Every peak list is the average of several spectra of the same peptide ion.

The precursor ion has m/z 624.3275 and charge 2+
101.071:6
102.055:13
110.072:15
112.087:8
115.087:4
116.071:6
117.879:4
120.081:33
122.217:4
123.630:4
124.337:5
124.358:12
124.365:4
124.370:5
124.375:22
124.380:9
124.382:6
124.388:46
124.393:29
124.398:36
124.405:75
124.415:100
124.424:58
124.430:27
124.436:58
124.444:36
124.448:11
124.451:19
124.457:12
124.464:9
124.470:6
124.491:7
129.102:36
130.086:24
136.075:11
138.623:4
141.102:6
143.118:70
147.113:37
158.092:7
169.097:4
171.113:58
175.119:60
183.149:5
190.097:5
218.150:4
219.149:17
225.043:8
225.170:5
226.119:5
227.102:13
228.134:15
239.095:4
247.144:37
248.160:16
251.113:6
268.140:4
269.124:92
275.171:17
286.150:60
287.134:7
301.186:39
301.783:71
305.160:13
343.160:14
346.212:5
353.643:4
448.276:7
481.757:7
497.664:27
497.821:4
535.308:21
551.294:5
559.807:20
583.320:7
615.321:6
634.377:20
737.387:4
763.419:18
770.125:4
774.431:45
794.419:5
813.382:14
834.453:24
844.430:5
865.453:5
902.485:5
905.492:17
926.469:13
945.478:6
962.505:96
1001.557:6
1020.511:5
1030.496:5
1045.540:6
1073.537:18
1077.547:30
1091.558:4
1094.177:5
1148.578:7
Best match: VAGDAAEVSSITK [near certain]
Intensity explained: 22% | Bond coverage: 11 of 12 | Residues the ladder does not order: S10-I11
Fragment ions: {"y1": 147.113, "y2": 248.160, "y4": 448.276, "y5": 535.308, "y6": 634.377, "y7": 763.419, "y8": 834.453, "y9": 905.492, "y10": 1020.511, "y11": 1077.547, "y12": 1148.578, "b2": 171.113, "b3": 228.134, "b4": 343.160, "y1-18": 129.102, "y1-17": 130.086, "a2": 143.118, "parent-18(2+)": 615.321, "imm E": 102.055}

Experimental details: The sample analysed here came from Escherichia coli. Peptide fragmentation: HCD.